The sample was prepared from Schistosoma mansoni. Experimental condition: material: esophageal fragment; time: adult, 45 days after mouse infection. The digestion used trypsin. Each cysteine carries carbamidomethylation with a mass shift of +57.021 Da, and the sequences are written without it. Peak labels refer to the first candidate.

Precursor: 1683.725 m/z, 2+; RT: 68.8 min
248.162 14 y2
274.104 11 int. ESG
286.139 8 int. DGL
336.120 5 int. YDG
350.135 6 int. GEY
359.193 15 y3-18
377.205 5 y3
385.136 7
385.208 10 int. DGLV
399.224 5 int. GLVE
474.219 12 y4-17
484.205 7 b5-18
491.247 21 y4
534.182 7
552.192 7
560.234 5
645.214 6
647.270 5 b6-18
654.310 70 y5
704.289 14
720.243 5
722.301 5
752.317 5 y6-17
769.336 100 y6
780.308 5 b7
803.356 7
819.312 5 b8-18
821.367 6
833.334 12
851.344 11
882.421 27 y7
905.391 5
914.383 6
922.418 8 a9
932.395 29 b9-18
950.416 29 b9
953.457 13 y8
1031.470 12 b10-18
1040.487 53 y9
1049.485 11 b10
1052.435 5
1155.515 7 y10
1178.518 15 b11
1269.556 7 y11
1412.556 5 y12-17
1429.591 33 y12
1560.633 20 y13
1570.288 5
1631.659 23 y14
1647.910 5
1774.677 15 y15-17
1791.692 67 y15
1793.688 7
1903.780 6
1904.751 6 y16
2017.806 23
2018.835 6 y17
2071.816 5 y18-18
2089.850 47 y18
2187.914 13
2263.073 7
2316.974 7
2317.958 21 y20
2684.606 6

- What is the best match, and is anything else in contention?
  VESGEYDGLVEVANICAMCNDSAIDYNETK, probability 98%

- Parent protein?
  Calcium-transporting ATPase (A0A5K4EN06), residues 402 to 431 (not unique: other genes encoding it, 2).

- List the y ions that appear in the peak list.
  y2, y3, y4, y5, y6, y7, y8, y9, y10, y11, y12, y13, y14, y15, y16, y17, y18 and y20.

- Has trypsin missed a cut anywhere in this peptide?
  Zero.

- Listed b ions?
  b7, b9, b10 and b11.